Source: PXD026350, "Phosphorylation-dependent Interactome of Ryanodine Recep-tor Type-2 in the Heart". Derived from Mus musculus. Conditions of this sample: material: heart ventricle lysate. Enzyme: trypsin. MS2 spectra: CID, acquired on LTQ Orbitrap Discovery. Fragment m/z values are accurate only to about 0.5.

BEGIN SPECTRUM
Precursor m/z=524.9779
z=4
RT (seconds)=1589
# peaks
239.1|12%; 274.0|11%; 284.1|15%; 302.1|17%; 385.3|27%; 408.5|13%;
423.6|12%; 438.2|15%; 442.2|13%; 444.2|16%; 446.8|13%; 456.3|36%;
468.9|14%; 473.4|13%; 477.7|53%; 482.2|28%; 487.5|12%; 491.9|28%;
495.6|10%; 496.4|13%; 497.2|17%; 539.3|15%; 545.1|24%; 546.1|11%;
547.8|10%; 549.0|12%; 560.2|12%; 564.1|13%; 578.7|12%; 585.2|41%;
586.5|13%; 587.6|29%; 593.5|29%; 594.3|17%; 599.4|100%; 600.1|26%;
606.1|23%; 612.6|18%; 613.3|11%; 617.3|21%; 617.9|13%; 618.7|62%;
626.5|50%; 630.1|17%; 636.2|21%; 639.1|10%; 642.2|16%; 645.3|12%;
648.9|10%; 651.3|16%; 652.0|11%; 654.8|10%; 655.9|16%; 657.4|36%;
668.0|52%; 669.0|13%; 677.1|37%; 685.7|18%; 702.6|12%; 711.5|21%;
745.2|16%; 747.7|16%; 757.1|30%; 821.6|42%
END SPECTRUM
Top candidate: [Carbamidomethyl]-DEYERHNSYTC[Carbamidomethyl]EATHK, fair
Measured neutral mass: 2095.882 Da
Peaks accounted for: 284.1 y2 or b2-H2O | 302.1 b2 | 385.3 y3 | 456.3 y4 | 545.1 b8 2+ or y13 3+ | 549.0 y9 2+ | 585.2 y5 | 599.4 y14 3+ | 606.1 y10 2+ | 626.5 b9 2+ | 668.0 b10-H2O 2+ | 677.1 b10 2+ | 745.2 y6 | 757.1 b11 2+ | 821.6 b12 2+